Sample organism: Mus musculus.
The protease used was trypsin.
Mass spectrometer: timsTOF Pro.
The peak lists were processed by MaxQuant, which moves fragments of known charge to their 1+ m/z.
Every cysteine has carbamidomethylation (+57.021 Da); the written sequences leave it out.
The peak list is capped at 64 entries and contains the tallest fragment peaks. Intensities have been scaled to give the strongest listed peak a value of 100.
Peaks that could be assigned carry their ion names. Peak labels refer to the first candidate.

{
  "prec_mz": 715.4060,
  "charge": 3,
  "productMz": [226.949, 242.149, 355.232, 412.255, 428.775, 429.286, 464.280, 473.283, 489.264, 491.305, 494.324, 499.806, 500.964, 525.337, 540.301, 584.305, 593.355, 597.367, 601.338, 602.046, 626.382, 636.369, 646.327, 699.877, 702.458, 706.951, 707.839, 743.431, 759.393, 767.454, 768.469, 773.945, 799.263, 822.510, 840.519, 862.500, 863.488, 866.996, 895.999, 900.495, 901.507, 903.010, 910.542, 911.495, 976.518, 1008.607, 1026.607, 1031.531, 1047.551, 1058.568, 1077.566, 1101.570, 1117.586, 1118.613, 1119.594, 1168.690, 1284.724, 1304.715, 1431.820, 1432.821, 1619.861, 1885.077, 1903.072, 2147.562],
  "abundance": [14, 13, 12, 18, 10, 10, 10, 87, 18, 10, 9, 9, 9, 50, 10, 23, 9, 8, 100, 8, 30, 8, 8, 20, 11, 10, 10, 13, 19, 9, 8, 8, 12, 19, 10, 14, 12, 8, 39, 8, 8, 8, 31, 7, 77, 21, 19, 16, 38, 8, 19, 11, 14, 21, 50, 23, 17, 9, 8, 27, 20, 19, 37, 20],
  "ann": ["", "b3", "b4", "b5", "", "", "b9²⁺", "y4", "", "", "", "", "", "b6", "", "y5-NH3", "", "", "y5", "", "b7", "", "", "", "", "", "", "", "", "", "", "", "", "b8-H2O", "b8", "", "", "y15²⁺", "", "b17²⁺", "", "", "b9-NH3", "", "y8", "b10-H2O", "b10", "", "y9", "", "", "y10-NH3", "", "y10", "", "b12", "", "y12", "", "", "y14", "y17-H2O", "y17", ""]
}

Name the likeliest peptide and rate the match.
AAVIGLTK(hib)SVAADFIQQGIR, 0.90

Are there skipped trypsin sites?
Missed cleavages: none.

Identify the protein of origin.
Dehydrogenase/reductase SDR family member 6 (Bdh2, Q8JZV9), residues 152 to 171.

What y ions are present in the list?
y4, y5, y8, y9, y10, y12, y14, y15 and y17.